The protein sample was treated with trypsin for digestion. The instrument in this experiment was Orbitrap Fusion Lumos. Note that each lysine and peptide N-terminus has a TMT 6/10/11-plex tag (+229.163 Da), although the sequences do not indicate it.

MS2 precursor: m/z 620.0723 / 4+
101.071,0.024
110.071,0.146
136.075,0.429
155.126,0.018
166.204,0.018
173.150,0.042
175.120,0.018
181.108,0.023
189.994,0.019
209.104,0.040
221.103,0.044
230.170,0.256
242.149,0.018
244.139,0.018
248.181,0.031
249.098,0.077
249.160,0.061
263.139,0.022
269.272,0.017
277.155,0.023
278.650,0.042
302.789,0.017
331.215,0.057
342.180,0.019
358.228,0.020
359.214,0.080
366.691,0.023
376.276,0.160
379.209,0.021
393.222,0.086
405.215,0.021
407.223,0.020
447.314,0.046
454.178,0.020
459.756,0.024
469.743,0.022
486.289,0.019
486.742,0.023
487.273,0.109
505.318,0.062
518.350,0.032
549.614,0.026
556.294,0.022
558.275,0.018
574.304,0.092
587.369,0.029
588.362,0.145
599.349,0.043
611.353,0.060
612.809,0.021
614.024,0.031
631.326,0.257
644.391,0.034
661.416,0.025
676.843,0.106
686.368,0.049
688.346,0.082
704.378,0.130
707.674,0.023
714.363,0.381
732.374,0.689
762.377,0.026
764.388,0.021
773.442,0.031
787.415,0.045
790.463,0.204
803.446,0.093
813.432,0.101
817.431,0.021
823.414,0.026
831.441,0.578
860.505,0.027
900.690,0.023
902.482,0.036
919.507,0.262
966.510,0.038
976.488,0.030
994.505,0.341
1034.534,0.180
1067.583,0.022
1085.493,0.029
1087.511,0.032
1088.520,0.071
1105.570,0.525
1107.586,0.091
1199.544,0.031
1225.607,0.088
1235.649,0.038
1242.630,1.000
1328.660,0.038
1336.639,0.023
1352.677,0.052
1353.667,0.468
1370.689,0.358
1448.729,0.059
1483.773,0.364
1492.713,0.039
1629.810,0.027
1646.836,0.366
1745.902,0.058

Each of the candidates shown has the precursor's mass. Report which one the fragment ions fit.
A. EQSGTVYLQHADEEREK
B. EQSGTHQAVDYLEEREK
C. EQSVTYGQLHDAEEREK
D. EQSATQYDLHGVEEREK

A
Matched b and y ions stand at 23 for A, 12 for B, 14 for C and 9 for D.

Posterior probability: 0.99
Peak assignments:
m/z 376.276: y1
m/z 505.318: y2
m/z 661.416: y3
m/z 331.215: y3++
m/z 790.463: y4
m/z 919.507: y5
m/z 1034.534: y6
m/z 1105.570: y7
m/z 1242.630: y8
m/z 1370.689: y9
m/z 1483.773: y10
m/z 1646.836: y11
m/z 549.614: y11+++
m/z 1745.902: y12
m/z 359.214: b1
m/z 487.273: b2
m/z 574.304: b3
m/z 631.326: b4
m/z 732.374: b5
m/z 831.441: b6
m/z 994.505: b7
m/z 1107.586: b8
m/z 1235.649: b9
m/z 644.391: y3-NH3
m/z 773.442: y4-NH3
m/z 902.482: y5-NH3
m/z 1225.607: y8-NH3
m/z 612.809: y8-H2O++
m/z 1352.677: y9-H2O
m/z 1353.667: y9-NH3
m/z 676.843: y9-H2O++
m/z 1629.810: y11-NH3
m/z 556.294: b3-H2O
m/z 714.363: b5-H2O
m/z 813.432: b6-H2O
m/z 976.488: b7-H2O
m/z 704.378: a5
m/z 803.446: a6
m/z 966.510: a7
m/z 181.108: int. HA-CO
m/z 209.104: int. HA
m/z 242.149: int. LQ
m/z 249.160: int. YL-CO
m/z 263.139: int. VY
m/z 277.155: int. YL
m/z 379.209: int. LQH
m/z 405.215: int. YLQ
m/z 101.071: Imm-Q
m/z 110.071: Imm-H
m/z 136.075: Imm-Y
m/z 230.170: tag ion